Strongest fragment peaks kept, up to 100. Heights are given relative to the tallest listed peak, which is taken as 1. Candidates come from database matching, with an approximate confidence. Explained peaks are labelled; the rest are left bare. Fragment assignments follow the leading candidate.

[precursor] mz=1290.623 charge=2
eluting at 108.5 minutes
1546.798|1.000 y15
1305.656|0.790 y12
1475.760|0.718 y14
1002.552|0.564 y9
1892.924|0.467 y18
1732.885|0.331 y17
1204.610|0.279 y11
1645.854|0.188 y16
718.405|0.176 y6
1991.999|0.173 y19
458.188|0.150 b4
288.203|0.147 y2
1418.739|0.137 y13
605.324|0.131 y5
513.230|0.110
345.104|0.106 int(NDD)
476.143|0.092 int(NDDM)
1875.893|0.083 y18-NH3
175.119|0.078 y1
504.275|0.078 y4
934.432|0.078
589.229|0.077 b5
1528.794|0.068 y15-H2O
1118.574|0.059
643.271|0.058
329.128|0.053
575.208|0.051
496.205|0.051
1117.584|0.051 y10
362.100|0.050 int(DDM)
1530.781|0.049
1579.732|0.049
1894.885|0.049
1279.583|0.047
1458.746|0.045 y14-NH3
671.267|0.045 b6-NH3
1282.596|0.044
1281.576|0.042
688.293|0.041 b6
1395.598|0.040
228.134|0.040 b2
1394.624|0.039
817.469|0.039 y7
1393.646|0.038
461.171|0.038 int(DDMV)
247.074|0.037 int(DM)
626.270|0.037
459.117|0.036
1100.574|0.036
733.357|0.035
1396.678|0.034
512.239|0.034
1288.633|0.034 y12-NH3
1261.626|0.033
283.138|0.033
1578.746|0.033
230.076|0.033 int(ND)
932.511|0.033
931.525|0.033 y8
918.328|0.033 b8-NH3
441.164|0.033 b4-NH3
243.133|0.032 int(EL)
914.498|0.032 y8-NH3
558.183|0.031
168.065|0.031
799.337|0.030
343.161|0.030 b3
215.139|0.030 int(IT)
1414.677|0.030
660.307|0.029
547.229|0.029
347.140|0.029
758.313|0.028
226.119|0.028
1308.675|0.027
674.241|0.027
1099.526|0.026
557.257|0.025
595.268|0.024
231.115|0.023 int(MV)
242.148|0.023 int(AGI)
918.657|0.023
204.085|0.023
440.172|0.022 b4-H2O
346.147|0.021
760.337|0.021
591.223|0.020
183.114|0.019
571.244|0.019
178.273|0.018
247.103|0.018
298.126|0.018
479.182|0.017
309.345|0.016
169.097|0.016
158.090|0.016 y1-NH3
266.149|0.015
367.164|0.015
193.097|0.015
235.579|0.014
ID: LNDDMVC[+57.0215]SVAGITSDANVLTSELR, 99%
Modified residues: carbamidomethylation on C7
Formula: C105H178N30O41S2
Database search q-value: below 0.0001
Protein: Proteasome subunit alpha type (g.11720, A0A1B6GUW9)

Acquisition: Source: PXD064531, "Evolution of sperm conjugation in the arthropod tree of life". Sample details: organism: Cuerna striata; material: spermatostyles (pooled from several males); extract: SDS-PAGE gel slice, in-gel tryptic digest; fraction: gel slice 3. Enzyme: trypsin. Mass spectrometer used: Orbitrap Fusion Lumos.